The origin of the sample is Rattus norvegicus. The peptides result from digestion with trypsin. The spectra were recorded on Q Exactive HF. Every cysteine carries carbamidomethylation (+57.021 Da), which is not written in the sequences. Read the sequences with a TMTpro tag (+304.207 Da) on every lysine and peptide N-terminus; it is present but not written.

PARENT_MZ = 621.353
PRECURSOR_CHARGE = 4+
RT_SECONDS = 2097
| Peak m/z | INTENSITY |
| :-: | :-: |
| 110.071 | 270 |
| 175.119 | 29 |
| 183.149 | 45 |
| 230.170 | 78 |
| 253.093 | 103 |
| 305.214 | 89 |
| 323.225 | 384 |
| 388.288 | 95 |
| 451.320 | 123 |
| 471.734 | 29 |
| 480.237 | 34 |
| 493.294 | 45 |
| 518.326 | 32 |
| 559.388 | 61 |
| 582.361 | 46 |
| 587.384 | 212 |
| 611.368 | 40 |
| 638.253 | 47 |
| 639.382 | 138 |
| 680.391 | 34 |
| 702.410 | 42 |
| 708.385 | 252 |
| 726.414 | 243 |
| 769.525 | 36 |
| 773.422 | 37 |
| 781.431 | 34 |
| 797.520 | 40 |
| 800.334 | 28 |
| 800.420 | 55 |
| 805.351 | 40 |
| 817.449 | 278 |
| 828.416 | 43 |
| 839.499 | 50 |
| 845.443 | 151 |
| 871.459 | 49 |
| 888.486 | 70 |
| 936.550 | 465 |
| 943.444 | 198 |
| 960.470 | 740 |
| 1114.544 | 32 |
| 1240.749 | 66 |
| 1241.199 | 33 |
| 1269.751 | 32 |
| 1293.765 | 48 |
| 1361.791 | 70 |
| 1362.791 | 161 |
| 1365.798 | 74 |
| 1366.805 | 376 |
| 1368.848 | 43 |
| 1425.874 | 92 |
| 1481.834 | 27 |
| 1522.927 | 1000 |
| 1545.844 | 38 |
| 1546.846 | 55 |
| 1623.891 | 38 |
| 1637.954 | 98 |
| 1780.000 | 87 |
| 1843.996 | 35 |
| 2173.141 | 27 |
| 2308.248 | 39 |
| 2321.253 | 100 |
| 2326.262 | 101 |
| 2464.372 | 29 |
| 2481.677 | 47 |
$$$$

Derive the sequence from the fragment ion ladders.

Precursor (4+) at m/z 621.353: neutral mass 2481.383 Da.

y series, reading in from the C-terminus, initial value water plus a proton (19.018):
y1 451.320: +432.302 = K(+304.21)
y2 582.361: +131.041 = M
y3 639.382: +57.021 = G
y4 726.414: +87.032 = S
y5 839.499: +113.085 = L/I
y6 936.550: +97.051 = P
y7 1368.848: +432.298 = K(+304.21)
y8 1425.874: +57.026 = G
y9 1522.927: +97.053 = P
y10 1637.954: +115.027 = D
Subtract the last y ion from the whole peptide (MH+): 844.44 = an open gap

b ions: N-terminus first, starting mass one proton (1.007):
b2 493.294: +492.287 = possibly G + M, or S + T, after taking off the terminal +304.21 (order not shown)
b4 708.385: +215.091 = possibly N + T, or Q + S (order not shown)
b5 845.443: +137.058 = H
b6 960.470: +115.027 = D
b8 1114.544: +154.074 = possibly G + P (order not shown)
b9 1546.846: +432.302 = K(+304.21)

Reading, N- to C-terminus: [492.287 Da][215.091 Da]HDPGKPLSGMK (unresolved stretches are given as masses). Any L could be I.

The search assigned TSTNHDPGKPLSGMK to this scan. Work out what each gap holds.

[TMTpro]-TS accounts for the 492.287 gap (calc. 492.287).
TN accounts for the 215.091 gap (calc. 215.091).
Its calculated mass is 2481.383 Da, and the precursor gives 2481.383.

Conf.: 0.99
Peak identities: 110.071 (imm H), 253.093 (int(HD)), 305.214 (tag ion), 451.320 (y1), 471.734 (b6-H2O++), 493.294 (b2), 582.361 (y2), 587.384 (int(PGK)), 639.382 (y3), 680.391 (a4), 702.410 (int(DPGK)), 708.385 (b4), 726.414 (y4), 797.520 (int(PGKPL)), 817.449 (a5), 828.416 (b5-NH3), 839.499 (y5), 845.443 (b5), 936.550 (y6), 943.444 (b6-NH3), 960.470 (b6), 1114.544 (b8), 1368.848 (y7), 1425.874 (y8), 1522.927 (y9), 1546.846 (b9), 1637.954 (y10)